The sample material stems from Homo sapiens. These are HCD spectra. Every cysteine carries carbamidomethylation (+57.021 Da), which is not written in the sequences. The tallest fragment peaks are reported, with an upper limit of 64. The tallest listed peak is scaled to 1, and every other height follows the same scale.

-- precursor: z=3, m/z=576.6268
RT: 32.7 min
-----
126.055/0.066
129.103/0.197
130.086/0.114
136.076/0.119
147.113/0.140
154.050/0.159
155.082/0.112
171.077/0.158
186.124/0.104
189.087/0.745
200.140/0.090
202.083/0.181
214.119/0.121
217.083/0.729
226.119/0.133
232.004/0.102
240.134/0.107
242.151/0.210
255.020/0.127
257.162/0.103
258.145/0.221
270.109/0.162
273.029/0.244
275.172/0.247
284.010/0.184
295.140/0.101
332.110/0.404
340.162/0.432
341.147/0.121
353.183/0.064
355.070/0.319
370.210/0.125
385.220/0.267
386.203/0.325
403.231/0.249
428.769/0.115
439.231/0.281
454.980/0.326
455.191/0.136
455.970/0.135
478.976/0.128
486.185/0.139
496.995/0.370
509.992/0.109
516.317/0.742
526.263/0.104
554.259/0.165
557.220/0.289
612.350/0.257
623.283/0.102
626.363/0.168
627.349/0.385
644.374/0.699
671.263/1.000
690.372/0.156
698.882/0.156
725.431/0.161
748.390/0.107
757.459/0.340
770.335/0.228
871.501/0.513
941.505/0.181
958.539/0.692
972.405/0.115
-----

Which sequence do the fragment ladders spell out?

Precursor m/z 576.6268 at 3+ works out to 1726.859 Da neutral mass.

The y-ion series, read from the C-terminus, with a start of 19.018 (water plus a proton):
y1 147.113: +128.095 = K
y2 275.172: +128.059 = Q
y3 403.231: +128.059 = Q
y4 516.317: +113.086 = L/I
y5 644.374: +128.057 = Q
y6 757.459: +113.085 = L/I
y7 871.501: +114.042 = N
y8 958.539: +87.038 = S
Interval from the last y ion to the full peptide (MH+): 769.33 = a gap, not read here

b ladder (N-terminus first), start = proton (1.007):
b2 217.083: +216.076 = a gap that fits D + T, or E + S (order open)
b3 332.110: +115.027 = D
b5 486.185: +154.075 = a gap that fits G + P (order open)
b6 557.220: +71.035 = A
b7 671.263: +114.043 = N
b8 770.335: +99.072 = V

Combined: [216.076 Da]D[154.075 Da]ANVSNLQLQQK. These steps give only the mass of each gap. Any L could be I.

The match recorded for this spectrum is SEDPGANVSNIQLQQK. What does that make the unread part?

216.076: SE, 216.075 by calculation
154.075: PG, 154.074 by calculation
Whole peptide: calculated 1726.849 Da, measured 1726.859.

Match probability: 99%
What each peak is: 147.113 y1 +K, 275.172 y2 +Q, 403.231 y3 +Q, 516.317 y4 +L, 644.374 y5 +Q, 757.459 y6 +I, 871.501 y7 +N, 958.539 y8 +S, 698.882 y13²⁺, 217.083 b2 +SE, 332.110 b3 +D, 486.185 b5 +PG, 557.220 b6 +A, 671.263 b7 +N, 770.335 b8 +V, 129.103 y1-H2O, 130.086 y1-NH3, 257.162 y2-H2O, 258.145 y2-NH3, 385.220 y3-H2O, 386.203 y3-NH3, 627.349 y5-NH3, 941.505 y8-NH3, 690.372 y13-NH3²⁺, 189.087 a2, 155.082 int. PG, 186.124 int. NV-CO, 202.083 int. SN, 214.119 int. NV, 226.119 int. PGA, 242.151 int. IQ, 270.109 int. DPG, 340.162 int. PGAN, 341.147 int. DPGA, 370.210 int. QLQ, 439.231 int. PGANV, 526.263 int. PGANVS